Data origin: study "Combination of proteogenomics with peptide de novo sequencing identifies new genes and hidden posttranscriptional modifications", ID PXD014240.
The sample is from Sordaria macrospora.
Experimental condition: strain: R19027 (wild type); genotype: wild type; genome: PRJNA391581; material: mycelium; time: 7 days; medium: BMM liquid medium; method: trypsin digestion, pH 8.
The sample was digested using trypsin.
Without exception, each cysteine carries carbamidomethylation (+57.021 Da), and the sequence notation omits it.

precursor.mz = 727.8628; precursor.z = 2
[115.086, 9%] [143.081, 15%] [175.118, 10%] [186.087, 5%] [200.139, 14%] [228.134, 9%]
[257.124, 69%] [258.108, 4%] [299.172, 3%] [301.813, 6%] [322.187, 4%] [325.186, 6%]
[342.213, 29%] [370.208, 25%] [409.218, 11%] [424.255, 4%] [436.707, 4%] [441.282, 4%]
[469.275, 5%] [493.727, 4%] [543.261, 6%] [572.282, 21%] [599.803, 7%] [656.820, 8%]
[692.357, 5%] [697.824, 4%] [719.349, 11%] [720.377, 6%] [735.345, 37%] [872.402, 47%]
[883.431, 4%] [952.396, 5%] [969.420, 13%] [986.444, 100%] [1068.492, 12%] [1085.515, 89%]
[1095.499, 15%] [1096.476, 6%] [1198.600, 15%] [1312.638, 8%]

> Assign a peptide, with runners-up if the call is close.
AANIVNHYYSFR [confident, 99%]

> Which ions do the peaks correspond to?
986.444 = y7, 1085.515 = y8, 257.124 = b3, 872.402 = y6, 735.345 = y5, 342.213 = a4, 370.208 = b4, 572.282 = y4, 1198.600 = y9, 143.081 = b2, 200.139 = int NI-CO, 969.420 = y7-NH3, 1068.492 = y8-NH3, 409.218 = y3, 719.349 = prec-NH3²⁺, 175.118 = y1, 228.134 = int NI, 115.086 = a2, 1312.638 = y10, 656.820 = y10²⁺, 599.803 = y9²⁺, 543.261 = y8²⁺, 720.377 = b7, 469.275 = b5, 186.087 = int AN, 493.727 = y7²⁺, 441.282 = a5, 436.707 = y6²⁺, 322.187 = y2, 299.172 = int ANI

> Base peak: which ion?
The m/z 986.444 peak is y7, meaning the last 7 residues (NHYYSFR), charge 1+.

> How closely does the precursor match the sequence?
+0.5 ppm, based on a calculated m/z of 727.8624.